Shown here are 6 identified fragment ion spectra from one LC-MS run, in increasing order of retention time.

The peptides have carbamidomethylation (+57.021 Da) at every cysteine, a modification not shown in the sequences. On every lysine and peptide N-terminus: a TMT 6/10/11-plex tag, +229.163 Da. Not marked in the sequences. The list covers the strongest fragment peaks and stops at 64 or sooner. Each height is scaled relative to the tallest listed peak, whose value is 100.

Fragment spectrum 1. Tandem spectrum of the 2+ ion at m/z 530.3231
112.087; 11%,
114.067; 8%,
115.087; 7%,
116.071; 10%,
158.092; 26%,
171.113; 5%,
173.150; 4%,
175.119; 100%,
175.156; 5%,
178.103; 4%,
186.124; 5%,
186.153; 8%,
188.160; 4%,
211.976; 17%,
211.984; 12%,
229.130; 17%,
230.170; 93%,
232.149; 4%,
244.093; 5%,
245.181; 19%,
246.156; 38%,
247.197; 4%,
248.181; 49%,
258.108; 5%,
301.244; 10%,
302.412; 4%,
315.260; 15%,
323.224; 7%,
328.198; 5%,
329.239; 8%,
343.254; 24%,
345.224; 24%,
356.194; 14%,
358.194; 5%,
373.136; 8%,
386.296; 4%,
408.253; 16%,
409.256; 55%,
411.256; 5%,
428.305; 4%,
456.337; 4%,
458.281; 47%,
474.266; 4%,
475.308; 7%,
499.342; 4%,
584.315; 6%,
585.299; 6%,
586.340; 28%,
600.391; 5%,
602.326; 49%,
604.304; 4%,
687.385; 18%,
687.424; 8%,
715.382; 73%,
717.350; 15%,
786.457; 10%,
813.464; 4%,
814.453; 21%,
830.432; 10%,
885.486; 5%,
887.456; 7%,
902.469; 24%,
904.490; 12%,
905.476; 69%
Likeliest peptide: IISGSPTR
Confidence: near certain, 98%
Peak identities: 112.087 immonium R-NH3, 158.092 y1-NH3, 175.119 y1, 230.170 whole tag, 315.260 a1, 343.254 b1, 356.194 y3-NH3, 456.337 b2, 600.391 b4, 604.304 y6, 687.424 b5
Another precursor seems to contribute: LDQEVAR (2+, m/z 530.30): 246.156 y2, 345.224 y3, 458.281 b2, 474.266 y4, 586.340 b3, 602.326 y5, 715.382 b4, 717.350 y6, 814.453 b5, 885.486 b6

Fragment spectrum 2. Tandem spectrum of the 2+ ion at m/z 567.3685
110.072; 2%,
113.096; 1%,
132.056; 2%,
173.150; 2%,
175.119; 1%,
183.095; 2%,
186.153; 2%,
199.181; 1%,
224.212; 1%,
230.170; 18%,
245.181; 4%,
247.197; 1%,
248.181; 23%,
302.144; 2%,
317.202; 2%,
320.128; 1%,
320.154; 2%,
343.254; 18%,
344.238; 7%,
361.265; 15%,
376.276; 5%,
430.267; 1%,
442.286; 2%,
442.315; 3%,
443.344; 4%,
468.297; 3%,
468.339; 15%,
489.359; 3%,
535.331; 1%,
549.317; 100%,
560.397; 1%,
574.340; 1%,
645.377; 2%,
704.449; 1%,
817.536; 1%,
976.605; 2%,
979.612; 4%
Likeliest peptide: SLGSAIK
Confidence: very likely, 90%
Peak identities: 230.170 whole tag, 317.202 b1, 376.276 y1, 489.359 y2, 560.397 y3, 574.340 b4, 645.377 b5, 704.449 y5, 817.536 y6

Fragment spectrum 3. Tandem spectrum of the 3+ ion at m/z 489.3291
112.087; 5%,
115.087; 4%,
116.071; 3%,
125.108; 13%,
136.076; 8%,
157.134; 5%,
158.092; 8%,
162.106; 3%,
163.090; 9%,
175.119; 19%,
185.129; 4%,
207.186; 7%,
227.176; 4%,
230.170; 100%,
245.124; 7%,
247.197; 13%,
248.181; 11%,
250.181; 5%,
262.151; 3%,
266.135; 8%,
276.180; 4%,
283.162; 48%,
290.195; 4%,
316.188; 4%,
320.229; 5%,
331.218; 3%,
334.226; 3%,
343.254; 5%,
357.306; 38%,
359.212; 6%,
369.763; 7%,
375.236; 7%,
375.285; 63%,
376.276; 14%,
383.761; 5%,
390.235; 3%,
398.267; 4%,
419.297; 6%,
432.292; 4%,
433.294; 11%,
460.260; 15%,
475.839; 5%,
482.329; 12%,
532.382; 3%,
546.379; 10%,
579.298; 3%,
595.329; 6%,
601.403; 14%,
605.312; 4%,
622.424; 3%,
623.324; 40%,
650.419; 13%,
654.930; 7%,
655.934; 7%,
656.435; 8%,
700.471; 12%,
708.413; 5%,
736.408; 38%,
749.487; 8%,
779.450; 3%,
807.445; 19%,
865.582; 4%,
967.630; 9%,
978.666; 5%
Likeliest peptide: LRPAVVLLLSR
Confidence: near certain, 99%
Peak identities: 112.087 immonium R-NH3, 158.092 y1-NH3, 175.119 y1, 230.170 whole tag, 245.124 y2-NH3, 250.181 b2(2+), 262.151 y2, 290.195 b3-NH3(2+), 334.226 b4(2+), 343.254 b1, 375.236 y3, 383.761 b5(2+), 433.294 b6(2+), 482.329 b2-NH3, 546.379 b8(2+), 601.403 y5, 650.419 b4-NH3, 700.471 y6, 749.487 b5-NH3, 865.582 b6, 967.630 y9, 978.666 b7

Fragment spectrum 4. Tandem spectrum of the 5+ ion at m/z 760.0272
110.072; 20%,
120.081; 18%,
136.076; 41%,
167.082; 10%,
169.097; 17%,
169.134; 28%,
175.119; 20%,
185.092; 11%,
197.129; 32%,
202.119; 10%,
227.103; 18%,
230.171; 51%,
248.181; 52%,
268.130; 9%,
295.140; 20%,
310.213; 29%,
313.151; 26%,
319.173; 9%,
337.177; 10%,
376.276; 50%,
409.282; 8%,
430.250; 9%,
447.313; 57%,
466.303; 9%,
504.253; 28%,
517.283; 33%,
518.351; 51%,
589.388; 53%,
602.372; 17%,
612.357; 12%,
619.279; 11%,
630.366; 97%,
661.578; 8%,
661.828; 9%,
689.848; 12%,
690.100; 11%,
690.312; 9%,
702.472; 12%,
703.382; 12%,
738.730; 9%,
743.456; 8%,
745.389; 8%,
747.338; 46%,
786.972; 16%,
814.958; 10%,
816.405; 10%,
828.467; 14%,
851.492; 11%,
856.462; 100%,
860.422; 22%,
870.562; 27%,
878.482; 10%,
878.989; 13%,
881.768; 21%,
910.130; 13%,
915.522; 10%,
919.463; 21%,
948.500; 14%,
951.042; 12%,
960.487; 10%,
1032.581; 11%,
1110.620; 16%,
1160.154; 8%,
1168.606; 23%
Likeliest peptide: AESLPEPSQPVLVGVYAQESEKEPAIAAAK
Confidence: near certain, 99%
Peak identities: 136.076 immonium Y, 167.082 PS-H2O internal, 169.097 PA internal, 169.134 PV-CO internal, 185.092 PS internal, 197.129 PV internal, 227.103 PE internal, 230.171 whole tag, 295.140 PSQ-H2O internal, 310.213 PVL internal, 313.151 PSQ internal, 376.276 y1, 409.282 PVLV internal, 430.250 b2, 447.313 y2, 466.303 PVLVG internal, 517.283 b3, 518.351 y3, 589.388 y4, 602.372 a4, 612.357 b4-H2O, 630.366 b4, 702.472 y5, 703.382 ESEK internal, 743.456 y10(2+), 786.972 y11(2+), 828.467 a6, 851.492 y12(2+), 856.462 b6, 870.562 y7, 915.522 y13(2+), 951.042 y14(2+), 1032.581 y15(2+), 1110.620 y17(2+), 1160.154 y18(2+), 1168.606 b9

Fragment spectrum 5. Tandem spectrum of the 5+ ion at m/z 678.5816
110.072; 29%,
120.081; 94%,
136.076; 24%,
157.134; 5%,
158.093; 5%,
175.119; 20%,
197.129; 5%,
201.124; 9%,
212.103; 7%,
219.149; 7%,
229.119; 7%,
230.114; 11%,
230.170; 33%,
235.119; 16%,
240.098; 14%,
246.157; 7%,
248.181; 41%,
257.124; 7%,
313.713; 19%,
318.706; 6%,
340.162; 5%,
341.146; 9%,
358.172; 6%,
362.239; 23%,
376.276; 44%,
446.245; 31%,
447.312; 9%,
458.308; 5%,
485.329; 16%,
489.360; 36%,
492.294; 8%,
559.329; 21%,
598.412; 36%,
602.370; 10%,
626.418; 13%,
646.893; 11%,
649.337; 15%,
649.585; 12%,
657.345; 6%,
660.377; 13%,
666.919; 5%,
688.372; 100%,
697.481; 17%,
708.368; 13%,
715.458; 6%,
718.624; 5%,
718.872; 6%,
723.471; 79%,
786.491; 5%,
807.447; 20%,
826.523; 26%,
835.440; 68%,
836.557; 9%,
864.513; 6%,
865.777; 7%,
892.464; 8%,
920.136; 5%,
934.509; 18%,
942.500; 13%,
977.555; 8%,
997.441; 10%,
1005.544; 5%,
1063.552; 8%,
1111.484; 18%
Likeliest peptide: TDIEFVEQTQQLGTGHAVQQLLPHLK
Confidence: very likely, 90%
Peak identities: 110.072 immonium H, 120.081 immonium F, 201.124 DI-CO internal, 212.103 QT-H2O internal, 229.119 DI internal, 230.114 QT internal, 230.170 whole tag, 235.119 PH internal, 257.124 QQ internal, 313.713 y3(2+), 340.162 QTQ-H2O internal, 358.172 QTQ internal, 362.239 y4(2+), 376.276 y1, 446.245 b2, 489.360 y2, 559.329 b3, 626.418 y3, 660.377 a4, 688.372 b4, 723.471 y4, 807.447 a5, 835.440 b5, 836.557 y5, 864.513 y14(2+), 934.509 b6, 1063.552 b7
Another precursor seems to contribute: VGVLVEVNCETDFVAR (3+, m/z 679.36): 175.119 y1, 246.157 y2, 485.329 b3, 492.294 y4, 598.412 b4, 697.481 b5, 708.368 y6, 826.523 b6, 997.441 y8, 1111.484 y9

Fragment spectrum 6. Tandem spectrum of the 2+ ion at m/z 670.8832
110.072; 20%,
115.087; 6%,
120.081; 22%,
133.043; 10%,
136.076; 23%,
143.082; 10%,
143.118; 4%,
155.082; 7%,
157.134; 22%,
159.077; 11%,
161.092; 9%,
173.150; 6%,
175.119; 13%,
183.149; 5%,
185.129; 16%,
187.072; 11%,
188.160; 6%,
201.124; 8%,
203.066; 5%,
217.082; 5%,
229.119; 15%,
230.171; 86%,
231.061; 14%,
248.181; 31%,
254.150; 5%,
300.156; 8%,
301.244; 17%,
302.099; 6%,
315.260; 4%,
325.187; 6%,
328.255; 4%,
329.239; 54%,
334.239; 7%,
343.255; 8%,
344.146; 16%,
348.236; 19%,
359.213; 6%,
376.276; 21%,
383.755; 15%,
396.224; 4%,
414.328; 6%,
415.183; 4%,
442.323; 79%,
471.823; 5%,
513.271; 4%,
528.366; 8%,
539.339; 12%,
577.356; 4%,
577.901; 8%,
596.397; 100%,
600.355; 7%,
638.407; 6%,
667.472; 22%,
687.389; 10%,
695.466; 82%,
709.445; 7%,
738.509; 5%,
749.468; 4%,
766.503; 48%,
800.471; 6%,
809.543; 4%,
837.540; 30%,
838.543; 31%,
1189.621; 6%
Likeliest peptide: VLPGVAALDDAA
Confidence: near certain, 99%
Peak identities: 143.082 y2-H2O, 161.092 y2, 230.171 whole tag, 254.150 PGV internal, 300.156 ALD internal, 301.244 a1, 302.099 DDA internal, 325.187 PGVA internal, 329.239 b1, 344.146 LDD internal, 396.224 PGVAA internal, 414.328 a2, 415.183 ALDD internal, 442.323 b2, 596.397 b4, 667.472 a5, 695.466 b5, 738.509 a6, 766.503 b6, 809.543 a7, 837.540 b7, 838.543 b7 iso1

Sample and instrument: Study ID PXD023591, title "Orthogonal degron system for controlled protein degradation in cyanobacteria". The biological material was derived from Synechococcus elongatus PCC 7942 = FACHB-805. Conditions of this sample: strain: PCC 7942; method: TMT labelling, nanoLC-MS/MS Q Exactive HF-X, HCD DDA; mixed conditions: uninduced, 2 h induced, 4 h induced degron system (3 replicates each). Digested with trypsin.